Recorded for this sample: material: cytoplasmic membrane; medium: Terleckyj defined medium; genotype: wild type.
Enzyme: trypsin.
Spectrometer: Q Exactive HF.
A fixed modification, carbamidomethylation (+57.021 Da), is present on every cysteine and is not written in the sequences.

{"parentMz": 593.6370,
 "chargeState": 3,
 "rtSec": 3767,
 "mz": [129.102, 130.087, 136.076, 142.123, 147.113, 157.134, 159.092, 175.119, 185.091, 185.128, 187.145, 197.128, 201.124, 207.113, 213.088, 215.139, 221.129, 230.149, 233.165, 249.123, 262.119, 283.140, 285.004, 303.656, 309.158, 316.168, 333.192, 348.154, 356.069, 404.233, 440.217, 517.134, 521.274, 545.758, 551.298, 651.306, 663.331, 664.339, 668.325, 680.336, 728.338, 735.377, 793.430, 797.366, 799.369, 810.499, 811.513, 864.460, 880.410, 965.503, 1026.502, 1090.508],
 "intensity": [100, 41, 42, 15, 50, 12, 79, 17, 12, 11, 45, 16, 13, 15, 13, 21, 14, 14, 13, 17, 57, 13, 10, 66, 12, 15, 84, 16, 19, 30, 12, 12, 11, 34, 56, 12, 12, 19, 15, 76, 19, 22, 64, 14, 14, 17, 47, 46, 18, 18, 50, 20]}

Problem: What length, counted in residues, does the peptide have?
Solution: Its length is 15 residues.

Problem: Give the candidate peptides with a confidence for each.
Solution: QPTKTEETALEFAWK 99%

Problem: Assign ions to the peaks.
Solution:
129.10,y1-H2O+
130.09,y1-NH3+
147.11,y1+
157.13,int. AL-CO
159.09,imm(W)
185.13,int. AL
230.15,int. TK
309.16,b3-H2O+
316.17,y2-NH3+
333.19,y2+
348.15,int. EFA
404.23,y3+
551.30,y4+
668.33,b6-NH3+
680.34,y5+
793.43,y6+
797.37,b7-NH3+
864.46,y7+
965.50,y8+

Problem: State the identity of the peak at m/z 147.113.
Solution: m/z 147.113 corresponds to y1+, i.e. the last residue (K), charge 1+.

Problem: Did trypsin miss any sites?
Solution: The number of missed sites is 1: after K4.

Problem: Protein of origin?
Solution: Bifunctional purine biosynthesis protein PurH (purH, Q8DWK8), residues 397 to 411.

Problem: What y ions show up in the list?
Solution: y1, y2, y3, y4, y5, y6, y7 and y8.